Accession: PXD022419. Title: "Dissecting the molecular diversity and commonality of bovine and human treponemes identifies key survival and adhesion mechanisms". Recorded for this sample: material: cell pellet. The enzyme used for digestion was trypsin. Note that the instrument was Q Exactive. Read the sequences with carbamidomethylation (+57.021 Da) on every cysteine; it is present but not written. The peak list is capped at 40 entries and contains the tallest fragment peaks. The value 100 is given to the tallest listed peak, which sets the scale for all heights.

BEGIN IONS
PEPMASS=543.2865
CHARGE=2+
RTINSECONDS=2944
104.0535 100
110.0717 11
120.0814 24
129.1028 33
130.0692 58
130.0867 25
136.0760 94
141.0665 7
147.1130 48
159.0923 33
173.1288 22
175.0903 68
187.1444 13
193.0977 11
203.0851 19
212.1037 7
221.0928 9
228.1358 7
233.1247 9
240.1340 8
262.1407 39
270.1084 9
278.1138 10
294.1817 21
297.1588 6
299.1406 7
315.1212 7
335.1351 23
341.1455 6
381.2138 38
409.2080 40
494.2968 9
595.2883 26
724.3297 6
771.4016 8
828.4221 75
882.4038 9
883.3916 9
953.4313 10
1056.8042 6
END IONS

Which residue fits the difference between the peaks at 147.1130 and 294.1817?
The residue mass of phenylalanine (F) is 147.0684, which matches the gap of 147.0687.

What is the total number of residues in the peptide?
It has 10 residues.

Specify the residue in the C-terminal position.
K, that is, lysine.

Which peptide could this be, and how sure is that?
GSIGYNLSFK (99%)

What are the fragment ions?
ion	m/z
F immonium	120.0814
y1-18	129.1028
y1-17	130.0867
Y immonium	136.0760
y1	147.1130
b3-18	240.1340
y2	294.1817
b4-18	297.1588
int. GYN	335.1351
y3	381.2138
y4	494.2968
y6	771.4016
y7	828.4221
Likely also present: MAGTEWFDK (2+), giving b2 203.0851, y2 262.1407, y3 409.2080, y4 595.2883, y5 724.3297, y7 882.4038, y8 953.4313